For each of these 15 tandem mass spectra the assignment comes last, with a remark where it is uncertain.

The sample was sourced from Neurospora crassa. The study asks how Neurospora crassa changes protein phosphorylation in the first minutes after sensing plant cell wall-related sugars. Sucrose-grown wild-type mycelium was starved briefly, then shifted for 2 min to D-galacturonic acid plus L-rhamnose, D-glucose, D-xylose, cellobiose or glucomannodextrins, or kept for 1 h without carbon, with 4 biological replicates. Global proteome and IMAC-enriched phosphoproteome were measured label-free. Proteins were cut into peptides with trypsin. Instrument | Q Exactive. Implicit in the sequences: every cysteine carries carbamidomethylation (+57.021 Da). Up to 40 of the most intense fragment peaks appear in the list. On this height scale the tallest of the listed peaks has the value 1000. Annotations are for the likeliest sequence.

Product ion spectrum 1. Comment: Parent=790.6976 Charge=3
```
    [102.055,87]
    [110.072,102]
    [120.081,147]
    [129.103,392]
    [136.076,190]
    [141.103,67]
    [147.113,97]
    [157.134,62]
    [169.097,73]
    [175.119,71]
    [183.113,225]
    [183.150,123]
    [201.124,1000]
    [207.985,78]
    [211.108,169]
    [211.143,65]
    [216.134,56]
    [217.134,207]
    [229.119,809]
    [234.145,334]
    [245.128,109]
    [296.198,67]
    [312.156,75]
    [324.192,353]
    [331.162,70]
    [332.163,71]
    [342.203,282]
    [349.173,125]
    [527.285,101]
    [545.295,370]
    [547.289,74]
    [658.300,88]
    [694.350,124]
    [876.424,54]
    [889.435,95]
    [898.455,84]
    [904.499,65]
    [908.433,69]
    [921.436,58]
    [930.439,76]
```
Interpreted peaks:
y1+	147.11
y2+	234.15
y3+	349.17
y5+	545.30
b2+	229.12
b3+	342.20
y1-H2O+	129.10
y2-H2O+	216.13
y3-H2O+	331.16
y5-H2O+	527.29
y17-H3PO4++	930.44
b2-H2O+	211.11
b3-H2O+	324.19
a1+	102.06
a2+	201.12
int(AP-CO)	141.10
int(AP)	169.10
int(PF-CO)	217.13
int(PF)	245.13
int(PVD)	312.16
int(PFS)	332.16
imm(H)	110.07
imm(F)	120.08
Best candidate: EVLAPFSM[Oxidation]SHTNGRTT[Phospho]PVDSK
Estimated probability: 45%
Competing matches: EVLAPFSM[Oxidation]S[Phospho]HTNGRTTPVDSK [10%]; EVLAPFS[Phospho]M[Oxidation]SHTNGRTTPVDSK [10%]; EVLAPFSM[Oxidation]SHTNGRT[Phospho]TPVDSK [10%]

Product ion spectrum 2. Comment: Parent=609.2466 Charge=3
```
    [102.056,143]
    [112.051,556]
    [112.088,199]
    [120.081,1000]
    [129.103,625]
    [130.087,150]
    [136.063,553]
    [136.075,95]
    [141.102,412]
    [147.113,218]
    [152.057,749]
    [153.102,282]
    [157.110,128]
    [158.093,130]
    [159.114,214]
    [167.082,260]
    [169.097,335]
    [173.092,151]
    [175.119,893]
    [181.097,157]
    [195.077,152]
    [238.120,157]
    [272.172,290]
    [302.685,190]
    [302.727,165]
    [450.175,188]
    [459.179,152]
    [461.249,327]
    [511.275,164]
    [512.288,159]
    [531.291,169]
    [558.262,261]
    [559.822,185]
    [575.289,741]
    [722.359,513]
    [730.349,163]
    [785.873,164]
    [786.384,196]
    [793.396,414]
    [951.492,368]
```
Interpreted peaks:
y1+	175.12
y4+	461.25
y5+	575.29
y6+	722.36
y7+	793.40
y1-H2O+	157.11
y1-NH3+	158.09
y5-NH3+	558.26
imm(E)	102.06
imm(R-NH3)	112.09
imm(F)	120.08
Best candidate: S[Phospho]SEQRS[Phospho]PTAFNTNAR
Estimated probability: 40%
Competing matches: SS[Phospho]EQRS[Phospho]PTAFNTNAR [35%]; S[Phospho]S[Phospho]EQRSPTAFNTNAR [5%]

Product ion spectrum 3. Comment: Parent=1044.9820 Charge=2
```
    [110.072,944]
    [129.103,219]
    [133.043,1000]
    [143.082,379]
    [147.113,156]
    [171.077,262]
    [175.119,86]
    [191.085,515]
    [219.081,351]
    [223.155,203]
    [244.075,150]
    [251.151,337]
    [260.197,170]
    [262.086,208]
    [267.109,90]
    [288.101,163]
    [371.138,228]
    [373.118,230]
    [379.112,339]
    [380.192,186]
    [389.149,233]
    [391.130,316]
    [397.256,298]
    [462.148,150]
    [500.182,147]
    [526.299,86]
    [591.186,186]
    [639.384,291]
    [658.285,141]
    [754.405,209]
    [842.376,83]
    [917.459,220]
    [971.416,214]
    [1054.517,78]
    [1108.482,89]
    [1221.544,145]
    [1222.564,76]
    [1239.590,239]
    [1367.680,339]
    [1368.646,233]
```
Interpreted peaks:
y1+	147.11
y2+	260.20
y3+	397.26
y4+	526.30
y5+	639.38
y6+	754.41
y7+	917.46
y8+	1054.52
y10+	1239.59
y12+	1367.68
b2+	219.08
b3+	379.11
y1-H2O+	129.10
y10-NH3+	1222.56
b4-H2O+	462.15
b5-H2O+	591.19
a2+	191.09
int(AA)	143.08
int(HL-CO)	223.16
int(CT-H2O)	244.08
int(HL)	251.15
int(CT)	262.09
int(EH)	267.11
int(CTE-H2O)	373.12
int(LEH)	380.19
int(CTE)	391.13
imm(H)	110.07
imm(C(cam))	133.04
Best candidate: SMCTELGAANHYDLEHLK
Estimated probability: 99%
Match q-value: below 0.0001

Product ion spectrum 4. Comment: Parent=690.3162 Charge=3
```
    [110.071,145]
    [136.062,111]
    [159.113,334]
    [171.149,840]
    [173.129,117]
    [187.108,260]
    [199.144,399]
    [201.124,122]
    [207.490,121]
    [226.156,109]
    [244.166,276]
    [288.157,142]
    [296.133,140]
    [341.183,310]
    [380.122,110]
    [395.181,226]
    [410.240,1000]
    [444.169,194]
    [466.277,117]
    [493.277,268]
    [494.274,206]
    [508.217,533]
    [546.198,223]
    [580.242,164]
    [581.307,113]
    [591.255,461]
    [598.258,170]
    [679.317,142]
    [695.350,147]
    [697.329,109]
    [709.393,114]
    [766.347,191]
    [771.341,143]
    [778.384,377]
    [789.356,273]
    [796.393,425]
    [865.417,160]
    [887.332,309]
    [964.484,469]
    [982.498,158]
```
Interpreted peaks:
y2+	244.17
y4+	508.22
y7+	887.33
y7++	444.17
b2+	199.14
b5+	494.27
b6+	581.31
b7+	695.35
b8+	796.39
b10+	982.50
y2-H2O+	226.16
y4-H3PO4+	410.24
y5-H3PO4+	591.26
y5-H3PO4++	296.13
y7-H3PO4+	789.36
y7-H3PO4++	395.18
b8-H2O+	778.38
b10-H2O+	964.48
a2+	171.15
a5+	466.28
int(VS-CO)	159.11
int(VT-CO)	173.13
int(VS)	187.11
int(VT)	201.12
int(TVS)	288.16
int(PTT[Phospho])	380.12
imm(H)	110.07
Best candidate: VVTGHSNTVSVTPTT[Phospho]PS[Phospho]PK
Estimated probability: 95%

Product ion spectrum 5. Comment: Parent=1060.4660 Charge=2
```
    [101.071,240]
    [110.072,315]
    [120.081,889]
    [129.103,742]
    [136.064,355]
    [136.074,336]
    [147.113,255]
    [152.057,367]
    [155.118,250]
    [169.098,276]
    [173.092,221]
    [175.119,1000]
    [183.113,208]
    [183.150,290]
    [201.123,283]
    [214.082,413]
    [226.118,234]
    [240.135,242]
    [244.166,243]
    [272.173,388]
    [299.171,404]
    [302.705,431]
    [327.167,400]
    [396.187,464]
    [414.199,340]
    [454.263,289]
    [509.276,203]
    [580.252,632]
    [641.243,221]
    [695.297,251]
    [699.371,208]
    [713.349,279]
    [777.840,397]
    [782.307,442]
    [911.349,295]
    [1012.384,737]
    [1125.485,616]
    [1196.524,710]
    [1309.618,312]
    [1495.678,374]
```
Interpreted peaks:
y1+	175.12
y5+	580.25
y7+	782.31
y8+	911.35
y9+	1012.38
y10+	1125.49
y11+	1196.52
y12+	1309.62
y14+	1495.68
b3-H3PO4+	214.08
b4-H3PO4+	327.17
b5-H3PO4+	414.20
b8-H3PO4+	713.35
int(IS-H2O)	183.11
int(IS)	201.12
Best candidate: SGS[Phospho]ISLGELALTESDCSSAR
Estimated probability: 45%
Competing matches: SGSIS[Phospho]LGELALTESDCSSAR [30%]; S[Phospho]GSISLGELALTESDCSSAR [25%]

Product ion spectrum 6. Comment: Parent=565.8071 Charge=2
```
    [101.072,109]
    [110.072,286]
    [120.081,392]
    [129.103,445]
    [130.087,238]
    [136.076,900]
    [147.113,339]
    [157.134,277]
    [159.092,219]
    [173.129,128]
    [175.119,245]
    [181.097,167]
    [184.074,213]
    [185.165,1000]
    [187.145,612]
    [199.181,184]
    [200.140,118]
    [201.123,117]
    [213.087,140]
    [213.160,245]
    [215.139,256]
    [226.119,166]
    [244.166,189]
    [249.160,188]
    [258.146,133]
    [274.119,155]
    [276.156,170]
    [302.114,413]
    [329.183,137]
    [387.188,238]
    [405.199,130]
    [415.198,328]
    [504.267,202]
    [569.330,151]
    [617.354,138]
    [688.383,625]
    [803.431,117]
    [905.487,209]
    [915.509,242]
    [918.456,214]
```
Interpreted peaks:
y1+	147.11
y2+	276.16
y3+	405.20
y4+	504.27
y5+	617.35
y6+	803.43
y7+	918.46
b2+	213.16
y1-H2O+	129.10
y1-NH3+	130.09
y2-H2O+	258.15
y3-H2O+	387.19
a2+	185.17
int(DWL)	415.20
imm(W)	159.09
Best candidate: LVDWLVEEK
Estimated probability: 99%
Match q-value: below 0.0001

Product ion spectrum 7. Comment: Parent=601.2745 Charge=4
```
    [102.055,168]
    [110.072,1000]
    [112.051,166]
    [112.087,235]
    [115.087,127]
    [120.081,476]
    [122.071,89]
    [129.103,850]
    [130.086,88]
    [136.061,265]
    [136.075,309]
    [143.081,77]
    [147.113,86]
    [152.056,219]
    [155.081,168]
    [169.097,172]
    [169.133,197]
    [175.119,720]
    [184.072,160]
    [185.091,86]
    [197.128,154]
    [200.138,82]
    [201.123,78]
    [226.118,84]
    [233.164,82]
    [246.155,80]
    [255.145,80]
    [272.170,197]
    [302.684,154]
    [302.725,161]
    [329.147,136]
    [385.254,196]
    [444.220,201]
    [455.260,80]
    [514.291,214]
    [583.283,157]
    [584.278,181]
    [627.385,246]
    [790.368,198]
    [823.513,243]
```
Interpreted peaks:
y1+	175.12
y2+	272.17
y3+	385.25
y4+	514.29
y5+	627.39
y7+	823.51
y2-NH3+	255.15
imm(E)	102.06
imm(H)	110.07
imm(R-NH3)	112.09
imm(F)	120.08
Best candidate: SMHDFMS[Phospho]PTEQHAPVLEIPR
Estimated probability: 75%
Competing matches: S[Phospho]MHDFMSPTEQHAPVLEIPR [5%]; SMHDFMSPT[Phospho]EQHAPVLEIPR [5%]

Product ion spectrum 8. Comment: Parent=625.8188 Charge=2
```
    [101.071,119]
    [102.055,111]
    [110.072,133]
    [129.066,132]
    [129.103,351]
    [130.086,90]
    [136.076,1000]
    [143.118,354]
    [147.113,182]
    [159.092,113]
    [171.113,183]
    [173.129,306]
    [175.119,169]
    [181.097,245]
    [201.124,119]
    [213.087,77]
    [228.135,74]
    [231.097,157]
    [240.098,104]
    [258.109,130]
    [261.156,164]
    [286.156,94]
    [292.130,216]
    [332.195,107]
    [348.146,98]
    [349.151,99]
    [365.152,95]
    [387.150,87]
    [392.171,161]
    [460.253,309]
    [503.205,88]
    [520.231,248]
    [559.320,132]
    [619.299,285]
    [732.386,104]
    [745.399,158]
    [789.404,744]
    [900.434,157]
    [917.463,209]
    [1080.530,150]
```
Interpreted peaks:
y1+	175.12
y3+	392.17
y4+	520.23
y5+	619.30
y6+	732.39
y7+	789.40
y8+	917.46
y9+	1080.53
b2+	171.11
y4-NH3+	503.21
y8-NH3+	900.43
a2+	143.12
int(VQ)	228.14
int(YQ)	292.13
int(YQG)	349.15
imm(Q)	101.07
imm(Y)	136.08
Best candidate: AVYQGLVQGCR
Estimated probability: 99%
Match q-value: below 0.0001

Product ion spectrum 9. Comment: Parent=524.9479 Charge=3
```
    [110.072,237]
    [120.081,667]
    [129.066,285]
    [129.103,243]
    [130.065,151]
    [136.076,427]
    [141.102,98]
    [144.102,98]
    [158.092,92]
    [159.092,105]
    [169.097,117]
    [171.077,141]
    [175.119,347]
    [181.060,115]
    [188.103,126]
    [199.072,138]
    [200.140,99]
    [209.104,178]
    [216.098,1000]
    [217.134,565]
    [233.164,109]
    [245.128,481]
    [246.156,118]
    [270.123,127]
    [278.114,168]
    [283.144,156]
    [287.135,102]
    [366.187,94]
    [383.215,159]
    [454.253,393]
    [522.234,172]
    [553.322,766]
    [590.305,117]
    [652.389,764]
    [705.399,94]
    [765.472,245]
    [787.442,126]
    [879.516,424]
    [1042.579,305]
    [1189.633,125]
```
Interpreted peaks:
y1+	175.12
y2+	246.16
y3+	383.22
y4+	454.25
y5+	553.32
y6+	652.39
y7+	765.47
y8+	879.52
y9+	1042.58
b2+	216.10
b3+	287.14
y1-NH3+	158.09
y3-NH3+	366.19
b2-NH3+	199.07
a2+	188.10
int(AP-CO)	141.10
int(AP)	169.10
int(AH)	209.10
int(PF-CO)	217.13
int(PF)	245.13
int(YN)	278.11
int(PFYN)	522.23
imm(H)	110.07
imm(F)	120.08
imm(Y)	136.08
Best candidate: TNAPFYNIVVAHAR
Estimated probability: 99%
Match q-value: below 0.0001

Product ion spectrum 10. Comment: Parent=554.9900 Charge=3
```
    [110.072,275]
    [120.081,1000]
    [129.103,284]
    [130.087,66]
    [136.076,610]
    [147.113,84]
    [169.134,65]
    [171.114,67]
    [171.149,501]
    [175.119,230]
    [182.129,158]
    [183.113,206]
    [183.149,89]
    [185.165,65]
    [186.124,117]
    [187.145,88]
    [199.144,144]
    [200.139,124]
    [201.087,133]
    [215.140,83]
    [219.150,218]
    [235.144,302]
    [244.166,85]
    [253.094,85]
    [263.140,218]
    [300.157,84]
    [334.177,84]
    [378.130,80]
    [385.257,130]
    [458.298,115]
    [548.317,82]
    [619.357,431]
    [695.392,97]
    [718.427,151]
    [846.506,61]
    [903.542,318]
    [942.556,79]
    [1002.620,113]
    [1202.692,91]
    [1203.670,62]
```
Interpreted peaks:
y1+	175.12
y5+	619.36
y6+	718.43
y8+	903.54
y9+	1002.62
y11+	1202.69
b2+	199.14
a2+	171.15
int(VAE)	300.16
int(YVA)	334.18
imm(Y)	136.08
Best candidate: VVYVAEVGKVPIAYR
Estimated probability: 99%
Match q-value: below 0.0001

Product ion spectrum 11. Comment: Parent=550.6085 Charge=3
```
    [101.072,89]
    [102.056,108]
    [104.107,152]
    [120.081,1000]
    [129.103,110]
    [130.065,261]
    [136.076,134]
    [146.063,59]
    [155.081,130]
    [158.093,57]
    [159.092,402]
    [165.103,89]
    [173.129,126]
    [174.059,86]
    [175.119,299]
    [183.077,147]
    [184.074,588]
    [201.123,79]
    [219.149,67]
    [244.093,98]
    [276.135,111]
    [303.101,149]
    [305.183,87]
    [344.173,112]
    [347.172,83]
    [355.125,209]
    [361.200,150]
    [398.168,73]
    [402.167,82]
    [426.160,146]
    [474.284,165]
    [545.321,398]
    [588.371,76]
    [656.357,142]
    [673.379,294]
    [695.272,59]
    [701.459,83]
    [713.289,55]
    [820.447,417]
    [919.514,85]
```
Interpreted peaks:
y1+	175.12
y2+	361.20
y3+	474.28
y4+	545.32
y5+	673.38
y6+	820.45
y7+	919.51
y1-NH3+	158.09
y2-NH3+	344.17
y5-NH3+	656.36
b2-H2O+	183.08
b4-H2O+	355.13
b5-H2O+	426.16
b7-H2O+	713.29
a1+	102.06
int(TV-CO)	173.13
int(TV)	201.12
int(ADG)	244.09
int(FQ)	276.14
int(FQA)	347.17
imm(Q)	101.07
imm(F)	120.08
imm(W)	159.09
Best candidate: EADGAWTVFQALWR
Estimated probability: 99%
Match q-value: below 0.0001

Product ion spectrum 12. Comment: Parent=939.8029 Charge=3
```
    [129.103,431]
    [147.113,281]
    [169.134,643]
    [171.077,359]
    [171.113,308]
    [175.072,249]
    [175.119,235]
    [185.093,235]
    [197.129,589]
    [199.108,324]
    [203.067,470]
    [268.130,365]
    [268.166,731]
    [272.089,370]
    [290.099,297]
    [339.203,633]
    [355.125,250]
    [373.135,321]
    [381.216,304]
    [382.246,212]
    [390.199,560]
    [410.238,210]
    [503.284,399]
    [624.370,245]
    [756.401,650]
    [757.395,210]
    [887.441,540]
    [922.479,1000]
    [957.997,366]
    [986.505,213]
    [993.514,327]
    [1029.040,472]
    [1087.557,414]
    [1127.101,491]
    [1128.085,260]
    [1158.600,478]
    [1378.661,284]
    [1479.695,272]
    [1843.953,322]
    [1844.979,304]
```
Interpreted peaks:
y1+	147.11
y3+	390.20
y4+	503.28
y17+	1843.95
y17++	922.48
y18++	958.00
y19++	993.51
y20++	1029.04
y22++	1127.10
b2+	203.07
b3+	290.10
y1-H2O+	129.10
b3-H2O+	272.09
b4-H2O+	373.14
a2+	175.07
int(PVA)	268.17
int(PVAA)	339.20
int(PVAAA)	410.24
Best candidate: SDSTSSPVAAAPSTAMTRPVSEALLNEK
Estimated probability: 90%
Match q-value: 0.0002

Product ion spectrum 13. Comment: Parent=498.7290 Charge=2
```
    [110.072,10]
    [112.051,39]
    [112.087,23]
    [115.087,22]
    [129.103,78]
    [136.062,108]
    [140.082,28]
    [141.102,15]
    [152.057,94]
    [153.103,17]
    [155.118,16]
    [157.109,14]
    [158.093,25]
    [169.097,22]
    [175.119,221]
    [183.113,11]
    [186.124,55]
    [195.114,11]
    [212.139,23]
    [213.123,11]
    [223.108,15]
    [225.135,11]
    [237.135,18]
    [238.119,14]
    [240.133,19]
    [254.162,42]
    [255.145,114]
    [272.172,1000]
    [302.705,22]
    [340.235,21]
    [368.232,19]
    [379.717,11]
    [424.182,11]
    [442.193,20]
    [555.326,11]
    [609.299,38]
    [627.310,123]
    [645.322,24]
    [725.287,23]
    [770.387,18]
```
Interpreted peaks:
y1+	175.12
y2+	272.17
b2+	186.12
b7+	725.29
y1-H2O+	157.11
y1-NH3+	158.09
y2-H2O+	254.16
y8-H3PO4+	770.39
b2-NH3+	169.10
b3-H3PO4+	255.15
b4-H3PO4+	368.23
b7-H3PO4+	627.31
imm(R-NH3)	112.09
Best candidate: KGS[Phospho]IGSDPR
Estimated probability: 85%
Competing matches: KGSIGS[Phospho]DPR [10%]
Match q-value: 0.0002

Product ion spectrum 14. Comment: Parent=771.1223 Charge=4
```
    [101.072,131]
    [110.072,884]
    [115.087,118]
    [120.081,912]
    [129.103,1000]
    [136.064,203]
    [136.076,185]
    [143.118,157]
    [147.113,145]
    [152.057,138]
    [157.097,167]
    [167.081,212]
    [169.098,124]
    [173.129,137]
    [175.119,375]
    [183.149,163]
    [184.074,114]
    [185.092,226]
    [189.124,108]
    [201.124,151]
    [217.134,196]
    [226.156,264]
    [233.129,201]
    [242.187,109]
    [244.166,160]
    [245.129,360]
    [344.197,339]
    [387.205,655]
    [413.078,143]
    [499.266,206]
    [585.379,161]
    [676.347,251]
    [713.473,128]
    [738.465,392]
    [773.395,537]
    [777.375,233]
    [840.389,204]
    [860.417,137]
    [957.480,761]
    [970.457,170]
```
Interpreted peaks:
y1+	175.12
y6+	676.35
y7+	773.40
y7++	387.21
y8+	860.42
y9+	957.48
y15++	777.38
b2+	226.16
b5+	585.38
b6+	713.47
y17-H3PO4++	840.39
y19-H3PO4++	970.46
int(PS-CO)	157.10
int(PS-H2O)	167.08
int(PS)	185.09
int(PF-CO)	217.13
int(LK)	242.19
int(PF)	245.13
int(PFV)	344.20
imm(H)	110.07
imm(F)	120.08
imm(Y)	136.08
Best candidate: KPFVLKPSFPYGS[Phospho]PSSTSHPSPPGPSYR
Estimated probability: 80%

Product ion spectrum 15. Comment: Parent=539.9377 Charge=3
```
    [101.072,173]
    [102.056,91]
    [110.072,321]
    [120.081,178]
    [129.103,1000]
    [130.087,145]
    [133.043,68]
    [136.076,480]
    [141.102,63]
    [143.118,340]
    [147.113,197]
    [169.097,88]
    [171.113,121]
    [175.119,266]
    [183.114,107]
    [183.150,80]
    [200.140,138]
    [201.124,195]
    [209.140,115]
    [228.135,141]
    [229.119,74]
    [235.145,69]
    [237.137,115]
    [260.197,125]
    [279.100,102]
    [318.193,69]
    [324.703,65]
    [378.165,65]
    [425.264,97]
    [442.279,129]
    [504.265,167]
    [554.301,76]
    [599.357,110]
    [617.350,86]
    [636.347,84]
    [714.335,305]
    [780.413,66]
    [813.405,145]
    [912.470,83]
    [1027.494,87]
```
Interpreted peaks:
y1+	175.12
y3+	425.26
y4+	554.30
y5+	714.34
y6+	813.41
y7+	912.47
y8+	1027.49
b2+	200.14
b2-NH3+	183.11
int(VYD)	378.17
imm(E)	102.06
imm(H)	110.07
imm(C(cam))	133.04
imm(Y)	136.08
Best candidate: AKEVYDVVCEHIR
Estimated probability: 99%
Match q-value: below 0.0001